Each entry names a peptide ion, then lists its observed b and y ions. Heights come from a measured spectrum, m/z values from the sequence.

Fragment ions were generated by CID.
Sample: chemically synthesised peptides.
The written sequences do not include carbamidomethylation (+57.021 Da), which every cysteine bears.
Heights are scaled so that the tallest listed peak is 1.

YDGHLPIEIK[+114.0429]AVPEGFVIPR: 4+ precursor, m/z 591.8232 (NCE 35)
175.119, 0.010 [y1]
242.666, 0.100 [y4++]
272.172, 0.200 [y2]
279.098, 0.020 [b2]
316.200, 0.110 [y5++]
342.161, 0.020 [b6++]
344.711, 0.080 [y6++]
385.256, 0.850 [y3]
398.703, 0.050 [b7++]
427.559, 0.020 [b10+++]
442.922, 0.010 [y11+++]
451.238, 0.010 [b11+++]
457.758, 0.800 [y8++]
463.224, 0.090 [b8++]
473.178, 0.020 [b4]
480.617, 0.010 [y12+++]
484.324, 1.000 [y4]
507.293, 0.230 [y9++]
516.612, 0.050 [b13+++]
519.766, 0.070 [b9++]
523.631, 0.030 [y13+++]
542.811, 0.110 [y10++]
559.626, 0.090 [b14+++]
561.326, 0.020 [y14+++]
578.633, 0.110 [b15+++]
586.262, 0.020 [b5]
627.656, 0.500 [b16+++]
631.393, 0.110 [y5]
640.835, 0.220 [b10++]
660.679, 0.290 [b17+++]
663.880, 0.190 [y11++]
676.354, 0.220 [b11++]
677.058, 0.040 [y17+++]
683.315, 0.020 [b6]
688.414, 0.210 [y6]
696.065, 0.050 [y18+++]
698.374, 0.040 [b18+++]
720.422, 0.150 [y12++]
725.888, 0.480 [b12++]
730.725, 0.020 [b19+++]
734.407, 0.030 [y19+++]
774.414, 0.040 [b13++]
784.943, 0.090 [y13++]
796.399, 0.100 [b7]
817.457, 0.040 [y7]
838.936, 0.200 [b14++]
841.485, 0.010 [y14++]
867.446, 0.310 [b15++]
890.012, 0.010 [y15++]
914.509, 0.100 [y8]
925.441, 0.090 [b8]
940.981, 0.420 [b16++]
990.515, 0.230 [b17++]
1038.526, 0.120 [b9]

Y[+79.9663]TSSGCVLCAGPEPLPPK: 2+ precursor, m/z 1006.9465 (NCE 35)
341.218, 0.430 [y3]
345.085, 0.050 [b2]
432.117, 0.020 [b3]
454.302, 0.050 [y4]
519.149, 0.020 [b4]
533.273, 0.030 [y10++]
551.355, 0.120 [y5]
576.170, 0.030 [b5]
589.816, 0.060 [y11++]
639.350, 0.050 [y12++]
680.398, 0.060 [y6]
719.365, 0.100 [y13++]
736.201, 0.050 [b6]
777.451, 0.250 [y7]
791.392, 0.060 [y15++]
834.472, 0.860 [y8]
835.269, 0.350 [b7]
905.509, 0.380 [y9]
948.353, 0.340 [b8]
1065.540, 0.930 [y10]
1108.384, 0.160 [b9]
1178.624, 0.650 [y11]
1179.421, 0.530 [b10]
1236.443, 0.120 [b11]
1277.692, 0.180 [y12]
1333.495, 0.020 [b12]
1437.723, 0.040 [y13]
1462.538, 0.160 [b13]
1494.744, 0.140 [y14]
1581.776, 0.040 [y15]
1668.808, 0.020 [y16]
1672.675, 1.000 [b15]
1769.856, 0.040 [y17]
1866.780, 0.030 [b17]

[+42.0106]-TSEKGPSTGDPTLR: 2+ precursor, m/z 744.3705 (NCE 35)
360.140, 0.010 [b3]
486.303, 1.000 [y4]
488.235, 0.020 [b4]
545.257, 0.080 [b5]
564.804, 0.080 [y11++]
601.330, 0.010 [y5]
658.352, 0.050 [y6]
672.841, 0.030 [y13++]
729.341, 0.020 [b7]
759.400, 0.020 [y7]
846.432, 0.020 [y8]
943.484, 0.240 [y9]
1000.506, 0.620 [y10]
1002.437, 0.590 [b10]
1128.601, 0.030 [y11]
1313.622, 0.020 [b13]

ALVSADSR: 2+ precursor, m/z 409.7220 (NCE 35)
175.119, 0.103 [y1]
185.128, 0.414 [b2]
262.151, 0.069 [y2]
284.197, 0.293 [b3]
317.661, 0.293 [y6++]
371.229, 0.103 [b4]
374.203, 0.034 [y7++]
377.178, 0.103 [y3]
442.266, 0.052 [b5]
448.215, 0.655 [y4]
535.247, 0.776 [y5]
557.293, 0.052 [b6]
634.315, 1.000 [y6]
644.325, 0.017 [b7]

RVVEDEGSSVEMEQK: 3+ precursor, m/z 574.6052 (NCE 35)
275.171, 0.064 [y2]
332.652, 0.021 [y5++]
355.245, 0.043 [b3]
364.682, 0.021 [b6++]
382.186, 0.128 [y6++]
393.193, 0.064 [b7++]
404.214, 0.170 [y3]
425.702, 0.149 [y7++]
436.709, 0.149 [b8++]
469.218, 0.085 [y8++]
480.225, 0.149 [b9++]
484.288, 0.064 [b4]
497.729, 0.106 [y9++]
529.759, 0.234 [b10++]
535.254, 0.319 [y4]
562.250, 0.128 [y10++]
594.281, 0.362 [b11++]
599.315, 0.085 [b5]
659.801, 0.192 [b12++]
664.297, 1.000 [y5]
724.322, 0.255 [b13++]
728.357, 0.128 [b6]
763.365, 0.277 [y6]
785.379, 0.106 [b7]
788.351, 0.489 [b14++]
850.398, 0.149 [y7]
872.411, 0.149 [b8]
959.443, 0.106 [b9]
1058.511, 0.021 [b10]

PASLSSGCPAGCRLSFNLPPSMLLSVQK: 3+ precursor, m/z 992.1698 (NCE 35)
369.213, 0.030 [b4]
374.240, 0.010 [y3]
456.245, 0.020 [b5]
461.272, 0.040 [y4]
543.277, 0.020 [b6]
550.313, 0.150 [y10++]
574.356, 0.030 [y5]
600.299, 0.030 [b7]
606.855, 0.020 [y11++]
651.290, 0.040 [b13++]
663.876, 0.020 [y12++]
687.440, 0.040 [y6]
707.832, 0.030 [b14++]
737.410, 0.030 [y13++]
751.348, 0.060 [b15++]
760.329, 0.050 [b8]
780.926, 0.010 [y14++]
818.480, 0.060 [y7]
824.882, 0.060 [b16++]
837.468, 0.080 [y15++]
857.382, 0.040 [b9]
881.904, 0.200 [b17++]
905.512, 0.050 [y8]
915.519, 0.170 [y16++]
928.419, 0.140 [b10]
938.446, 0.720 [b18++]
1002.565, 0.080 [y9]
1024.045, 0.140 [y18++]
1035.498, 0.050 [b20++]
1059.564, 0.070 [y19++]
1079.014, 0.040 [b21++]
1099.618, 1.000 [y10]
1108.090, 0.490 [y20++]
1144.535, 0.100 [b22++]
1145.471, 0.020 [b12]
1188.105, 0.220 [y21++]
1201.077, 0.060 [b23++]
1212.702, 0.100 [y11]
1216.616, 0.290 [y22++]
1257.619, 0.130 [b24++]
1260.132, 0.430 [y23++]
1301.573, 0.080 [b13]
1303.648, 0.530 [y24++]
1326.745, 0.090 [y12]
1350.669, 0.050 [b26++]
1360.190, 0.140 [y25++]
1403.706, 0.480 [y26++]
1414.657, 0.050 [b14]
1439.225, 0.040 [y27++]
1473.813, 0.030 [y13]
1501.689, 0.020 [b15]
1560.845, 0.020 [y14]
1648.757, 0.010 [b16]
1875.884, 0.040 [b18]

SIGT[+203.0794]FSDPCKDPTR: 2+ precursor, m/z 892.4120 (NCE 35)
373.219, 0.190 [y3]
488.246, 0.030 [y4]
709.340, 0.050 [b5]
763.843, 0.040 [y11++]
776.372, 0.010 [y6]
792.354, 1.000 [y12++]
848.896, 0.020 [y13++]
873.425, 0.280 [y7]
988.452, 0.020 [y8]
1075.484, 0.020 [y9]
1222.552, 0.020 [y10]
1411.605, 0.110 [b11]

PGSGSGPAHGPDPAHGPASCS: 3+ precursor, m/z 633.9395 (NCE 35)
242.114, 0.040 [b3]
266.081, 0.030 [y2]
299.135, 0.030 [b4]
353.113, 0.030 [y3]
374.672, 0.060 [b9++]
386.167, 0.030 [b5]
393.664, 0.020 [y8++]
403.183, 0.080 [b10++]
424.150, 0.010 [y4]
442.190, 0.020 [y9++]
443.188, 0.030 [b6]
451.709, 0.040 [b11++]
499.703, 0.020 [y10++]
509.223, 1.000 [b12++]
521.202, 1.000 [y5]
540.241, 0.180 [b7]
548.230, 0.090 [y11++]
576.741, 0.450 [y12++]
578.224, 0.250 [y6]
593.268, 0.490 [b14++]
611.278, 0.140 [b8]
645.270, 0.020 [y13++]
661.797, 0.070 [b15++]
690.308, 0.060 [b16++]
715.283, 0.050 [y7]
729.315, 0.030 [y15++]
738.834, 0.030 [b17++]
748.337, 0.110 [b9]
757.826, 0.080 [y16++]
774.353, 0.110 [b18++]
786.320, 0.080 [y8]
801.342, 0.060 [y17++]
805.359, 0.030 [b10]
817.869, 0.070 [b19++]
829.852, 0.100 [y18++]
873.368, 0.200 [y19++]
883.373, 0.480 [y9]
897.884, 0.070 [b20++]
902.411, 0.150 [b11]
1017.438, 0.040 [b12]
1095.452, 0.040 [y11]
1152.474, 0.050 [y12]